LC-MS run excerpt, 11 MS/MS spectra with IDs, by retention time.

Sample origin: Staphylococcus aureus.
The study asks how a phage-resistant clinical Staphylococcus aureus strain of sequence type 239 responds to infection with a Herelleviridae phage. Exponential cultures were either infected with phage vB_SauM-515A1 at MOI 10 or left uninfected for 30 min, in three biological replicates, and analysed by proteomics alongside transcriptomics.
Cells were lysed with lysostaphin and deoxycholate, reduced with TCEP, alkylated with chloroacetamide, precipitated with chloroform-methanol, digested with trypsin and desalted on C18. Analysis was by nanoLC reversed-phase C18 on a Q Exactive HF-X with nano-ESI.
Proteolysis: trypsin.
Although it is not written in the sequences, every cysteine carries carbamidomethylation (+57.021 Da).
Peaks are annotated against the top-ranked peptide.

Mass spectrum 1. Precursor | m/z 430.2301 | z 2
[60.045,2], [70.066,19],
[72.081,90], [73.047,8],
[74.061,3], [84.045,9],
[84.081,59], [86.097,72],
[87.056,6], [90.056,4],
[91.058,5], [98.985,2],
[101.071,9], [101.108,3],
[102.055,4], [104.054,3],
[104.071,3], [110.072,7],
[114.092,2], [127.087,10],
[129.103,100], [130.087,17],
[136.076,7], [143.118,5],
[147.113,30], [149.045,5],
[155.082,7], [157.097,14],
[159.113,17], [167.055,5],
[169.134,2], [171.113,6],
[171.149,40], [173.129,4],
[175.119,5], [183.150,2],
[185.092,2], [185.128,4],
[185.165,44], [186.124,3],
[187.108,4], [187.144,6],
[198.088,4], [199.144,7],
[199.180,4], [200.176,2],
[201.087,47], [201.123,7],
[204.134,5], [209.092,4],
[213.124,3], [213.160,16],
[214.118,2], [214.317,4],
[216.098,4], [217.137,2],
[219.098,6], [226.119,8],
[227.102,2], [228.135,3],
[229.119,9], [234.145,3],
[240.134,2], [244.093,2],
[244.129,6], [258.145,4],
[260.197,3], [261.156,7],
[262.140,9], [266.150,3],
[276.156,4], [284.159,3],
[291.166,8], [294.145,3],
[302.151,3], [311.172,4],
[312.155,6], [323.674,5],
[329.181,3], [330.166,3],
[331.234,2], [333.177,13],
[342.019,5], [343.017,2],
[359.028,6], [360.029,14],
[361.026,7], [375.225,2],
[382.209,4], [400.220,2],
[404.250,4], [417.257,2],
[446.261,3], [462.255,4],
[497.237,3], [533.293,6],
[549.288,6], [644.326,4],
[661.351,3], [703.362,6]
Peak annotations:
147.113,y1 +K
276.156,y2 +E
375.225,y3 +V
462.255,y4 +S
549.288,y5 +S
323.674,y6++ +P
703.362,y7 +G
157.097,b2 +GV
214.118,b3 +G
311.172,b4 +P
130.087,y1-NH3
258.145,y2-H2O
129.103,a2
186.124,a3
60.045,imm S
70.066,imm P
72.081,imm V
84.045,imm E-H2O
84.081,imm K-NH3
101.108,imm K
102.055,imm E
Best hit: GVGPSSVEK, very high, 99%
PTMs: none
Precursor neutral mass: 858.446 Da

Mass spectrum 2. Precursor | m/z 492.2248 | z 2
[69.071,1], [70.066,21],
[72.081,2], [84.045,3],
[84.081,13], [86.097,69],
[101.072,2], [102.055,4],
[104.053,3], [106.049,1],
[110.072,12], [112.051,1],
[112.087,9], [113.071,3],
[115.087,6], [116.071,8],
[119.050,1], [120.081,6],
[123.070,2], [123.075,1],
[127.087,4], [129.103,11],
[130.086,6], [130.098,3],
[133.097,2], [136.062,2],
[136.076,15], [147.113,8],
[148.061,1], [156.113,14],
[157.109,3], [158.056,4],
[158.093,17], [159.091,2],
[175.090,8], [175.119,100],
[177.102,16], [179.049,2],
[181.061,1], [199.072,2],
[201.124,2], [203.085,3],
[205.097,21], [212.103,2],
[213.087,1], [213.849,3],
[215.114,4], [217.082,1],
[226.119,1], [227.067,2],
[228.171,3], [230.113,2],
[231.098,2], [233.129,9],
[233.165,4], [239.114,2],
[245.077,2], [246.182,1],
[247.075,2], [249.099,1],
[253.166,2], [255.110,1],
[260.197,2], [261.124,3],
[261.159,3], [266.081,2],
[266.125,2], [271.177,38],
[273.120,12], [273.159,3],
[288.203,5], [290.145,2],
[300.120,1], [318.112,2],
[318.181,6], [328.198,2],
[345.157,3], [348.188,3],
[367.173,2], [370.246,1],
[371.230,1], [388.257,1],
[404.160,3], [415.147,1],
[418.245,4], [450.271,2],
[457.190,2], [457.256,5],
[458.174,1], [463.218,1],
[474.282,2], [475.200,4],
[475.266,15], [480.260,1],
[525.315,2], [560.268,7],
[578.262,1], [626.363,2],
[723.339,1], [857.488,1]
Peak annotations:
147.113,y1 +K
261.159,y2 +N
348.188,y3 +S
463.218,y4 +D
560.268,y5 +P
723.339,y6 +Y
261.124,b2 +YP
129.103,y1-H2O
130.086,y1-NH3
233.129,a2
70.066,imm P
84.081,imm K-NH3
136.076,imm Y
Best hit: YPYPDSNK, high, 90%
PTMs: none
Precursor neutral mass: 982.435 Da

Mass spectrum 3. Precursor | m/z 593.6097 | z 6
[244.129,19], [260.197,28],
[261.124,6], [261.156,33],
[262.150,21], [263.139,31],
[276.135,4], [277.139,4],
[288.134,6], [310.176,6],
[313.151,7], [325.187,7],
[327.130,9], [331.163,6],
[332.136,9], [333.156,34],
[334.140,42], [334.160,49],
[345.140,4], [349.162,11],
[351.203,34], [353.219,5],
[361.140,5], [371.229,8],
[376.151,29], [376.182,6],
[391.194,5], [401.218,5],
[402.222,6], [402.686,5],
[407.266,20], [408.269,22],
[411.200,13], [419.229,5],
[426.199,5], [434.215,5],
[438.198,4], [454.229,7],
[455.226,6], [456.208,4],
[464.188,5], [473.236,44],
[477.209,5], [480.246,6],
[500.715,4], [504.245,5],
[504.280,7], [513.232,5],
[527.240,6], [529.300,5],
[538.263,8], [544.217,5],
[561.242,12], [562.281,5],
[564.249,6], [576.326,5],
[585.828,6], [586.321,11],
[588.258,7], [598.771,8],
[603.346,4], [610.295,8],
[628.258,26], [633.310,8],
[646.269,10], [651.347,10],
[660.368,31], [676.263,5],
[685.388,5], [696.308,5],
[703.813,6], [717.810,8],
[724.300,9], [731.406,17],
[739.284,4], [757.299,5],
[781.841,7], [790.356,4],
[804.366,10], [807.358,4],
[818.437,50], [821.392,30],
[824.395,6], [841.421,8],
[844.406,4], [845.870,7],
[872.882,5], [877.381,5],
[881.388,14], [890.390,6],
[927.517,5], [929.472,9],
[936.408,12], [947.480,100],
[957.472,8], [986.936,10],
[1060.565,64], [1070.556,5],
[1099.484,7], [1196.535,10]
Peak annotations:
261.156,y2 +NK
376.182,y3 +D
473.236,y4 +P
610.295,y5 +H
821.392,y7 +PN
411.200,y7++
1099.484,y9 +YD
1196.535,y10 +P
598.771,y10++
646.269,b6
890.390,b16++
244.129,y2-NH3
455.226,y4-H2O
456.208,y4-NH3
804.366,y7-NH3
402.686,y7-NH3++
426.199,b4-H2O
513.232,b5-H2O
628.258,b6-H2O
757.299,b7-H2O
500.715,b9-H2O++
717.810,b13-H2O++
781.841,b14-H2O++
845.870,b15-H2O++
881.388,b16-H2O++
986.936,b18-H2O++
313.151,int. DKS-H2O
325.187,int. PNI
327.130,int. DPN
331.163,int. DKS
349.162,int. PNH
353.219,int. IEK-H2O
371.229,int. IEK
376.151,int. PYD
434.215,int. PAHQ
454.229,int. PNIE
464.188,int. DPNH
504.245,int. KPYD
561.242,int. PNHPD
633.310,int. PAHQQA
Best hit: EADKSDEKDEPAHQQAPNIEKPYDPNHPDNK, high, 90%
PTMs: none
Precursor neutral mass: 3555.615 Da

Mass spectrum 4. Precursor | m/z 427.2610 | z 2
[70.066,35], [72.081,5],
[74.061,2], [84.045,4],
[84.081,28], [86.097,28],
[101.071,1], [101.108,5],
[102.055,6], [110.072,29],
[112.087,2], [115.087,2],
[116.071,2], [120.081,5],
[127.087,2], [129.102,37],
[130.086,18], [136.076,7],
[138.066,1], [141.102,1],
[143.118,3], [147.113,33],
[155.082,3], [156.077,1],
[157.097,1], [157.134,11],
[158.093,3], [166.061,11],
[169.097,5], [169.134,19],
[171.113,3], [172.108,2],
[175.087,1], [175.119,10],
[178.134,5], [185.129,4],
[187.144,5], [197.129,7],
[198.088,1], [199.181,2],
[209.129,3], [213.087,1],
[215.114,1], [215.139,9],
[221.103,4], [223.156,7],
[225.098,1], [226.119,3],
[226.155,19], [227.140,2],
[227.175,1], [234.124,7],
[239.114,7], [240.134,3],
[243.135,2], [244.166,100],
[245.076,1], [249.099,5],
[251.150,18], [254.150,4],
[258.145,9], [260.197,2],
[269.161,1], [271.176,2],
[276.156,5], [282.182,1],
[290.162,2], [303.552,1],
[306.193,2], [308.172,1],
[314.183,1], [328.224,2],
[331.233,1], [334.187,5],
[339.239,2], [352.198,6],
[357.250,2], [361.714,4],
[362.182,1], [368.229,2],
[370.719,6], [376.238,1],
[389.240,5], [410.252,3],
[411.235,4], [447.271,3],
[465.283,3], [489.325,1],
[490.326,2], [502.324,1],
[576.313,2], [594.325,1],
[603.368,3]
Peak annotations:
147.113,y1 +K
276.156,y2 +E
389.240,y3 +L
502.324,y4 +I
603.368,y5 +T
370.719,y6++ +H
251.150,b2 +LH
352.198,b3 +T
465.283,b4 +I
129.102,y1-H2O
130.086,y1-NH3
258.145,y2-H2O
361.714,y6-H2O++
334.187,b3-H2O
447.271,b4-H2O
223.156,a2
328.224,int. TIL
74.061,imm T
84.045,imm E-H2O
84.081,imm K-NH3
86.097,imm L/I
101.108,imm K
102.055,imm E
110.072,imm H
Best hit: LHTILEK, very high, 99%
PTMs: none
Precursor neutral mass: 852.507 Da

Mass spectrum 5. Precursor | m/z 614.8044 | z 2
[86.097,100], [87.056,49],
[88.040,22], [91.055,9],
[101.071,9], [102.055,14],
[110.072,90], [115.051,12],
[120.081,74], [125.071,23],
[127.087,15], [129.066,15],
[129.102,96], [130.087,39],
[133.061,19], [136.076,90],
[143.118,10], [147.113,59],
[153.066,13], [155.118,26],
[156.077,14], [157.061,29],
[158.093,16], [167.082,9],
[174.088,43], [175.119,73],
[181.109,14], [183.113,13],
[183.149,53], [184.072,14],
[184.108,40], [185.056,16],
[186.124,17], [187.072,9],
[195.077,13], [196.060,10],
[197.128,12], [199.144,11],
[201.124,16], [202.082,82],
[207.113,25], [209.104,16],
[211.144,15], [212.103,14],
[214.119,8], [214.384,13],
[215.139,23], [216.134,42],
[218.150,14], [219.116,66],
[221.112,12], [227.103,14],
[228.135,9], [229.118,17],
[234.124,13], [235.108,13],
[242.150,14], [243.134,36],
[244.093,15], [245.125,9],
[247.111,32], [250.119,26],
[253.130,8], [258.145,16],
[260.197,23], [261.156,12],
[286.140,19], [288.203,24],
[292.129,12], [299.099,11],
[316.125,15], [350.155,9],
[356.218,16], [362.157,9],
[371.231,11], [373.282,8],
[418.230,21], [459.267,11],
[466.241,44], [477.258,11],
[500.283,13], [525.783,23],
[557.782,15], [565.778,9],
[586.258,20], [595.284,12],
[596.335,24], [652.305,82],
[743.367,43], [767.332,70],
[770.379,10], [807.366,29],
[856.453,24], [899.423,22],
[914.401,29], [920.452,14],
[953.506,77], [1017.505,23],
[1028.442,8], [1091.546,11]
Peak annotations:
175.119,y1 +R
288.203,y2 +L
807.366,y6
920.452,y7 +I
1017.505,y8 +P
557.782,y9++ +P
212.103,b2 +NP
158.093,y1-NH3
500.283,y4-CH4SO
743.367,y6-CH4SO
856.453,y7-CH4SO
953.506,y8-CH4SO
525.783,y9-CH4SO++
195.077,b2-NH3
292.129,b3-NH3
87.056,a1
184.108,a2
86.097,imm L/I
102.055,imm E
Best hit: NPPINEEM(ox)LR, very high, 99%
PTMs: oxidation on M8
Precursor neutral mass: 1227.594 Da

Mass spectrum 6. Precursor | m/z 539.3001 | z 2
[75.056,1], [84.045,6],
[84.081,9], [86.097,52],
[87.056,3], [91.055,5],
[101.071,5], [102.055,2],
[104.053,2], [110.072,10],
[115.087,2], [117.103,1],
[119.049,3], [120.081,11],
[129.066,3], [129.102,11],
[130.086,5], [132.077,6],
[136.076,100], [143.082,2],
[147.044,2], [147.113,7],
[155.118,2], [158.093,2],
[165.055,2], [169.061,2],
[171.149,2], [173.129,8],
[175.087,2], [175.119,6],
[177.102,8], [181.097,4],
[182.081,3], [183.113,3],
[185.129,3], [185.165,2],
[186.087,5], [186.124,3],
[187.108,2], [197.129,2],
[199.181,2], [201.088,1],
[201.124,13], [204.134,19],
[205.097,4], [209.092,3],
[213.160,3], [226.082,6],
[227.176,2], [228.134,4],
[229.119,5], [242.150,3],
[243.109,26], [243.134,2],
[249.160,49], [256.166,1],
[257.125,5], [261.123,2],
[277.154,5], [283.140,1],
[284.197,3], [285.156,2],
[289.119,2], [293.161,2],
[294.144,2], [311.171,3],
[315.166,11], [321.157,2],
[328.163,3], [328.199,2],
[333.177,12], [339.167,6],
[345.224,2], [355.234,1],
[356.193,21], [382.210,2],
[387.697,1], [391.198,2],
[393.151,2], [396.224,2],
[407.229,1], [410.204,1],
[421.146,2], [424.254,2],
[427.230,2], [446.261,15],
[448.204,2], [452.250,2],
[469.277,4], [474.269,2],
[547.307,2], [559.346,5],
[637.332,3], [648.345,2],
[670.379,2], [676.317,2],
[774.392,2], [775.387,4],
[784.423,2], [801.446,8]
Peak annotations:
147.113,y1 +K
204.134,y2 +G
333.177,y3 +E
446.261,y4 +L
559.346,y5 +I
801.446,y7 +NQ
277.154,b2 +YI
391.198,b3 +N
129.102,y1-H2O
130.086,y1-NH3
186.124,y2-H2O
187.108,y2-NH3
315.166,y3-H2O
670.379,y6-NH3
784.423,y7-NH3
249.160,a2
199.181,int. IL-CO
227.176,int. IL
228.134,int. IN
242.150,int. QI
243.109,int. NQ
243.134,int. LE
355.234,int. QIL
356.193,int. INQ
469.277,int. INQI
84.045,imm E-H2O
84.081,imm K-NH3
86.097,imm L/I
87.056,imm N
101.071,imm Q
102.055,imm E
136.076,imm Y
Best hit: YINQILEGK, very high, 99%
PTMs: none
Precursor neutral mass: 1076.586 Da

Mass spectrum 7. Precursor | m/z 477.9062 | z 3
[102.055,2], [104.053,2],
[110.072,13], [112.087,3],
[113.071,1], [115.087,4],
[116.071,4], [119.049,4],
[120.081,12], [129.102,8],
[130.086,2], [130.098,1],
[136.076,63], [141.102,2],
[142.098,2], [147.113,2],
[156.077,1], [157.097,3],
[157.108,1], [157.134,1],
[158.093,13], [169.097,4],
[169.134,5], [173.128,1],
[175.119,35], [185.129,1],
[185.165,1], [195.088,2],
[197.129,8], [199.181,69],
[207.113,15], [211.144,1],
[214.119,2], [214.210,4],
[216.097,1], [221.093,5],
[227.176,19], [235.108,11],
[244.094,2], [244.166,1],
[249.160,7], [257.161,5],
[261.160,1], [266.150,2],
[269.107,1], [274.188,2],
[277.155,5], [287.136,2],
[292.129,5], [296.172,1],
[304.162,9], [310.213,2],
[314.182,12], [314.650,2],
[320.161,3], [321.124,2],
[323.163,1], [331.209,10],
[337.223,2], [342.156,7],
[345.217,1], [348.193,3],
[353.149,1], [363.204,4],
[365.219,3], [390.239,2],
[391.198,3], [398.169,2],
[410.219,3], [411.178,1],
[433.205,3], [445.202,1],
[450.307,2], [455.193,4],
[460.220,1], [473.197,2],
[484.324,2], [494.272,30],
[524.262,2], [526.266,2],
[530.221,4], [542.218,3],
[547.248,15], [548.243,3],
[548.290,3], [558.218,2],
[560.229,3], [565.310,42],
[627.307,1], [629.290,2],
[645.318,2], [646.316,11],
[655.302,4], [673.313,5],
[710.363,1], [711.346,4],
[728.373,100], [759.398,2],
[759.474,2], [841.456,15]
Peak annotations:
175.119,y1 +R
304.162,y2 +E
433.205,y3 +E
547.248,y4 +N
646.316,y5 +V
759.398,y6 +I
342.156,b3 +FGH
473.197,b4 +M
560.229,b5 +S
673.313,b6 +L
157.108,y1-H2O
158.093,y1-NH3
287.136,y2-NH3
530.221,y4-NH3
542.218,b5-H2O
655.302,b6-H2O
445.202,a4
645.318,a6
102.055,imm E
104.053,imm M
110.072,imm H
112.087,imm R-NH3
120.081,imm F
Best hit: FGHMSLIVNEER, very high, 99%
PTMs: none
Precursor neutral mass: 1430.697 Da
Further peaks fit a co-eluting peptide: LLYAYGVR, 2+, precursor 477.77. Ions: b2 227.176, y2 274.188, y3 331.209, b3 390.239, y4 494.272, y5 565.310, y6 728.373, y7 841.456

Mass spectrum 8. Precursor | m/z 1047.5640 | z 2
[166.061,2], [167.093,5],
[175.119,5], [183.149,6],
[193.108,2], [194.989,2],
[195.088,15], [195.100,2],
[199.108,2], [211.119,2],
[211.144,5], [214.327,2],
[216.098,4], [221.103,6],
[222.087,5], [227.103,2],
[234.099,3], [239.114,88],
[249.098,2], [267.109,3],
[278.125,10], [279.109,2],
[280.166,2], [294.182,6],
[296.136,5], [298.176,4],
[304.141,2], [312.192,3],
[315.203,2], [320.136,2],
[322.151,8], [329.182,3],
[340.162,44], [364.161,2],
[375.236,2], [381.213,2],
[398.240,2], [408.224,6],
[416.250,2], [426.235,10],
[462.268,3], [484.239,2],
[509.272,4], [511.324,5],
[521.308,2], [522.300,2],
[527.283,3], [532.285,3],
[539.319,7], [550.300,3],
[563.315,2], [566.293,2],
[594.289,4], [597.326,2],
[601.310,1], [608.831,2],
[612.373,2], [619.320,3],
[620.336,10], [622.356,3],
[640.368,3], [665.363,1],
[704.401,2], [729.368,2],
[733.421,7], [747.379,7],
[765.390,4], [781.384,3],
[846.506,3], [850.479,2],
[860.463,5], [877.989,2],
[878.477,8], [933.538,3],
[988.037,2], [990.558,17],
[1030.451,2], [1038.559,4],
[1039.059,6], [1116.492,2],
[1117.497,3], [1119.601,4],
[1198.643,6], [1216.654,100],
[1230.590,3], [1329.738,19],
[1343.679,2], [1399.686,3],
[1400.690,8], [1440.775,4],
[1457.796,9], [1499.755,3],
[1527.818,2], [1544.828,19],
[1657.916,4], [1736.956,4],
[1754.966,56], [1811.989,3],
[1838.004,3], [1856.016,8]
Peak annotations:
175.119,y1 +R
375.236,y3 +SL
462.268,y4 +S
563.315,y5 +T
620.336,y6 +G
733.421,y7 +I
846.506,y8 +I
933.538,y9 +S
990.558,y10 +G
1119.601,y11 +E
1216.654,y12 +P
608.831,y12++
1329.738,y13 +L
1457.796,y14 +Q
1544.828,y15 +S
1657.916,y16 +L
1754.966,y17 +P
877.989,y17++
1856.016,y18 +T
239.114,b2 +TH
340.162,b3 +T
550.300,b5 +PL
765.390,b7 +SQ
878.477,b8 +L
1198.643,y12-H2O
1440.775,y14-NH3
1736.956,y17-H2O
1838.004,y18-H2O
988.037,y19-H2O++
221.103,b2-H2O
322.151,b3-H2O
532.285,b5-H2O
619.320,b6-H2O
747.379,b7-H2O
211.119,a2
850.479,a8
1038.559,prec-H2O++
1039.059,prec-NH3++
183.149,int. PL-CO
199.108,int. TP
211.144,int. PL
216.098,int. SQ
227.103,int. PE
280.166,int. PLS-H2O
294.182,int. TPL-H2O
298.176,int. PLS
312.192,int. TPL
329.182,int. LSQ
426.235,int. PLSQ
484.239,int. PEGSI
539.319,int. PLSQL
597.326,int. PEGSII
Best hit: THTPLSQLPEGSIIGTSSLR, very high, 99%
PTMs: none
Precursor neutral mass: 2093.113 Da

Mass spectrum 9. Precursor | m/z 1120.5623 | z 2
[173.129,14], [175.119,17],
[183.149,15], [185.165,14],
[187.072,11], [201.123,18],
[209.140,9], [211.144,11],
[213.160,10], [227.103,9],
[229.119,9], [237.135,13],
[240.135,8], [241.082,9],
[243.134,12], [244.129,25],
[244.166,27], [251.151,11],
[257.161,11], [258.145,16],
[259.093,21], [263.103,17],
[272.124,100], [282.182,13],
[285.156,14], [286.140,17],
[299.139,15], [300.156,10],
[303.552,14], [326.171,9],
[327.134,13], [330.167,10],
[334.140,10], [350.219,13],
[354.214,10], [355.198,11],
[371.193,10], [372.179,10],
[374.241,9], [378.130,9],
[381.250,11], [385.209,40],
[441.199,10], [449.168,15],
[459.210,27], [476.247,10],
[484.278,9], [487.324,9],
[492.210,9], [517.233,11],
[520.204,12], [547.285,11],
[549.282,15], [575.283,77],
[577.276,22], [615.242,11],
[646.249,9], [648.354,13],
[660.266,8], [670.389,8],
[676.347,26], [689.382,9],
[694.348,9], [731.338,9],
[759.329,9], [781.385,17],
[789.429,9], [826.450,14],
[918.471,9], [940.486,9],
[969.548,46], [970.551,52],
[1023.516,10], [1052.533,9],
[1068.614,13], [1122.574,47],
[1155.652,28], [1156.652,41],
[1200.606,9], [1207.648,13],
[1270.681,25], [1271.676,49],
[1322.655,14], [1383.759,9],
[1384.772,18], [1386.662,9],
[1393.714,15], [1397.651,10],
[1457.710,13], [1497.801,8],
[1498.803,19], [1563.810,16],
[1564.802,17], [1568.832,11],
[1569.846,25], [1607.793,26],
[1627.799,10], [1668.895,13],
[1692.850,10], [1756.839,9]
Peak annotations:
374.241,y3 +VQK
487.324,y4 +L
689.382,y6 +SD
826.450,y7 +H
940.486,y8 +N
1200.606,y10 +LM(ox)
1386.662,y12 +DA
1457.710,y13 +A
1627.799,y15 +GL
1756.839,y16 +E
272.124,b3 +DGV
385.209,b4 +I
484.278,b5 +V
257.161,y2-H2O
258.145,y2-NH3
1023.516,y9-CH4SO
1207.648,y11-CH4SO
1393.714,y13-CH4SO
1563.810,y15-CH4SO
1692.850,y16-CH4SO
1397.651,b14-NH3
244.129,a3
1564.802,y15-CH4SO isotope
Best hit: DGVIVEGLADALM(ox)NHSDLVQK, very high, 99%
PTMs: oxidation on M13
Precursor neutral mass: 2239.110 Da

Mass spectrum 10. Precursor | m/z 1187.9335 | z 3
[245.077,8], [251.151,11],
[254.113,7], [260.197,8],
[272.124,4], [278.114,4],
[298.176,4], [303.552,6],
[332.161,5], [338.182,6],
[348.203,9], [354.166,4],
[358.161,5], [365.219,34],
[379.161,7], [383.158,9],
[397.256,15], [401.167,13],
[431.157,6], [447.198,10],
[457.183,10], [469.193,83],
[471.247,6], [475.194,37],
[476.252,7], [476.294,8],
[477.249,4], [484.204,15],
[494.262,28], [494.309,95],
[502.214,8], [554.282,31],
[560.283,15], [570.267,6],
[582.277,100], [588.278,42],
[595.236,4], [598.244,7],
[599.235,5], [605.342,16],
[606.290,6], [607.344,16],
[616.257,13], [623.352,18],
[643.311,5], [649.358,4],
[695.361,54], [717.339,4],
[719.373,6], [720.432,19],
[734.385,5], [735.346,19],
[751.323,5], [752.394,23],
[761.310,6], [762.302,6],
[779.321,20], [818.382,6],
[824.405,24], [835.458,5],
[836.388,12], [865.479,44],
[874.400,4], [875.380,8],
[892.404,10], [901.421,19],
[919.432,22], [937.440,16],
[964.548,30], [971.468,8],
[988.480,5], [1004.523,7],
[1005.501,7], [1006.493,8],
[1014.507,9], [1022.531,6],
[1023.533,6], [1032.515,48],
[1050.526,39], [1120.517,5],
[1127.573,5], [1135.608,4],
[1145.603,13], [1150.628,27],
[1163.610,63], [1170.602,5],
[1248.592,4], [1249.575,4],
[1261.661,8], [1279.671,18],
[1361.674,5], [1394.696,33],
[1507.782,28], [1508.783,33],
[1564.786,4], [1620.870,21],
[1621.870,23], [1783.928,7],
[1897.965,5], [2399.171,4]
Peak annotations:
260.197,y2 +LK
397.256,y3 +H
494.309,y4 +P
623.352,y5 +E
752.394,y6 +E
865.479,y7 +L
964.548,y8 +V
1150.628,y9 +W
1279.671,y10 +E
1394.696,y11 +D
1507.782,y12 +L
1620.870,y13 +L
1783.928,y14 +Y
1897.965,y15 +N
2399.171,y20
475.194,b4
588.278,b5 +I
735.346,b6 +F
836.388,b7 +T
937.440,b8 +T
1050.526,b9 +L
1163.610,b10 +L
971.468,b17++
605.342,y5-H2O
734.385,y6-H2O
1261.661,y10-H2O
457.183,b4-H2O
570.267,b5-H2O
717.339,b6-H2O
818.382,b7-H2O
919.432,b8-H2O
1032.515,b9-H2O
1145.603,b10-H2O
447.198,a4
560.283,a5
1022.531,a9
1135.608,a10
245.077,int. DE
251.151,int. HI
254.113,int. PSS-H2O
272.124,int. PSS
278.114,int. NY
298.176,int. LPS
338.182,int. SHI
348.203,int. PHL
358.161,int. LDE
379.161,int. TNY
401.167,int. PSSE
431.157,int. DEW
471.247,int. LLDE
477.249,int. EPHL
502.214,int. PSSET
616.257,int. PSSETN
1023.533,a9 isotope
1508.783,y12 isotope
1621.870,y13 isotope
Best hit: SYSHIFTTLLPSSETNYLLDEWVLEEPHLK, very high, 99%
PTMs: none
Precursor neutral mass: 3560.779 Da

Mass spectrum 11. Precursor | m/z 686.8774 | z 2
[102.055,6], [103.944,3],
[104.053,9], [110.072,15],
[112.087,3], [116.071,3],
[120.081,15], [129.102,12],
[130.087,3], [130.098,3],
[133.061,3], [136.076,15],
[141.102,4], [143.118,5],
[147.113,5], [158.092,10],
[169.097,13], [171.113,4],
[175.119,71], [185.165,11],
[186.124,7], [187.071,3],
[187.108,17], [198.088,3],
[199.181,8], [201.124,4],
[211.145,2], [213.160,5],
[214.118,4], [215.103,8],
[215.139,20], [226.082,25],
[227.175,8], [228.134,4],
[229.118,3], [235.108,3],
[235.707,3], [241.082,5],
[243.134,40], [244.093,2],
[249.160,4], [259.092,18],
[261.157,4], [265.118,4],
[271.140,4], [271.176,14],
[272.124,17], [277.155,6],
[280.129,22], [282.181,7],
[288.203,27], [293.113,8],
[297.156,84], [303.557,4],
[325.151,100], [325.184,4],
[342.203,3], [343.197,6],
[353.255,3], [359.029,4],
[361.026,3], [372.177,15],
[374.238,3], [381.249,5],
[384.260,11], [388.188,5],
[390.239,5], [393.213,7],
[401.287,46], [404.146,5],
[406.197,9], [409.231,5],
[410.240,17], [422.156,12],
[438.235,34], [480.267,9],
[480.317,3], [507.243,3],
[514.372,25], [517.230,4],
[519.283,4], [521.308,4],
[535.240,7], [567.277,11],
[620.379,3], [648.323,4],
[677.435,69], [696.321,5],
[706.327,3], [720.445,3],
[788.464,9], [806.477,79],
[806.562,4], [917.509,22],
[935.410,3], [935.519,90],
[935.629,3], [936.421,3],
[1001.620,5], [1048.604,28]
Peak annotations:
175.119,y1 +R
288.203,y2 +L
401.287,y3 +L
514.372,y4 +I
677.435,y5 +Y
806.477,y6 +E
935.519,y7 +E
1048.604,y8 +L
226.082,b2 +(pyro)-QN
325.151,b3 +V
438.235,b4 +L
567.277,b5 +E
696.321,b6 +E
158.092,y1-NH3
271.176,y2-NH3
384.260,y3-NH3
788.464,y6-H2O
917.509,y7-H2O
198.088,a2
297.156,a3
410.240,a4
185.165,int. VL-CO
199.181,int. IL-CO
213.160,int. VL
215.139,int. LE-CO
227.175,int. IL
241.082,int. EE-H2O
243.134,int. LE
249.160,int. YI-CO
259.092,int. EE
265.118,int. EY-CO
277.155,int. YI
293.113,int. EY
342.203,int. VLE
372.177,int. LEE
388.188,int. EYI-H2O
390.239,int. YIL
404.146,int. EEY-H2O
406.197,int. EYI
422.156,int. EEY
519.283,int. EYIL
535.240,int. LEEY
102.055,imm E
112.087,imm R-NH3
136.076,imm Y
Best hit: (pyro)-QNVLEEYILLR, very high, 99%
PTMs: cyclisation to pyroglutamate on the N-terminus
Precursor neutral mass: 1371.740 Da
Further peaks fit a co-eluting peptide: NVGVPALVVFLNK, 2+, precursor 685.41. Ions: y1 147.113, b2 214.118, y2 261.157, b3 271.140, y3 374.238, y4 521.308, y5 620.379